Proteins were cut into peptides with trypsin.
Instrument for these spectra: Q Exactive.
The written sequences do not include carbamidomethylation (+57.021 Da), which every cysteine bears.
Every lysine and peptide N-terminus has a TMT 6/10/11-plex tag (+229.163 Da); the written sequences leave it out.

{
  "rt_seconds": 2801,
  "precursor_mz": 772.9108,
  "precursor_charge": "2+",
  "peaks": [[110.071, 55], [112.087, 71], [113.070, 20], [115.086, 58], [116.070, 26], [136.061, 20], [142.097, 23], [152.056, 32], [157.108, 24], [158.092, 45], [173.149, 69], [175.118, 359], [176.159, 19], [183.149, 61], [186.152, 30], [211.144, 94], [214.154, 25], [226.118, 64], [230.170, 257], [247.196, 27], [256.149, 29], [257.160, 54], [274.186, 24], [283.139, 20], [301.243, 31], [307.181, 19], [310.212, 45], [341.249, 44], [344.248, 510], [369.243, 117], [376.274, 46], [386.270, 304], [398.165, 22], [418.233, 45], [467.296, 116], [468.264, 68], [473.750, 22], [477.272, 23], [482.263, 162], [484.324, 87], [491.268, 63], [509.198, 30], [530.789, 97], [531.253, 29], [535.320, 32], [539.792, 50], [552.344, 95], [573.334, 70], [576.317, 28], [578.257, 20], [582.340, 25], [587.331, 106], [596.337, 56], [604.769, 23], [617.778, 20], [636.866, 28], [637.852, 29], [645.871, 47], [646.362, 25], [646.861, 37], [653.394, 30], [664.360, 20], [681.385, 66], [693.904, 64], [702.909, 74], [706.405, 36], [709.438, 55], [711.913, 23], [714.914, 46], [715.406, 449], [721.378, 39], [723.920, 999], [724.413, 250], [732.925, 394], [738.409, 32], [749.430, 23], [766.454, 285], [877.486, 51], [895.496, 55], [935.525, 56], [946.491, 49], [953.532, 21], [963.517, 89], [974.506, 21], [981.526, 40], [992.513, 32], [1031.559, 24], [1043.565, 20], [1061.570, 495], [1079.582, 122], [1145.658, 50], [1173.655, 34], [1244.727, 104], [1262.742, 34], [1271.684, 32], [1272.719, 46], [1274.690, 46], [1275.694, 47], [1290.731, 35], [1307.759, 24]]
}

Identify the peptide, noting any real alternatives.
{"RPS[+79.9663]EGPQPLVR": "almost certain"}

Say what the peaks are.
112.09 immonium R-NH3, 157.11 y1-H2O+, 158.09 y1-NH3+, 175.12 y1+, 183.15 internal PL-CO, 211.14 internal PL, 226.12 internal PQ, 230.17 tag ion, 257.16 y2-NH3+, 274.19 y2+, 283.14 internal GPQ, 310.21 internal PLV, 386.27 b1+, 418.23 b6-H3PO4++, 467.30 y4-NH3+, 482.26 b7-H3PO4++, 484.32 y4+, 530.79 b8-H3PO4++, 531.25 b7++, 535.32 internal PQPLV, 552.34 b3-H3PO4+, 587.33 b9-H3PO4++, 636.87 b10-H3PO4++, 681.39 b4-H3PO4+, 709.44 y6+, 723.92 precursor-H3PO4++, 738.41 b5-H3PO4+, 749.43 y7-NH3+, 766.45 y7+, 877.49 y8-H2O+, 895.50 y8+, 963.52 b7-H3PO4+, 1061.57 y10-H3PO4+, 1173.66 b9-H3PO4+, 1272.72 b10-H3PO4+

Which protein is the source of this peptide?
Calmodulin-regulated spectrin-associated protein 1 (CAMSAP1, Q5T5Y3), residues 627 to 637.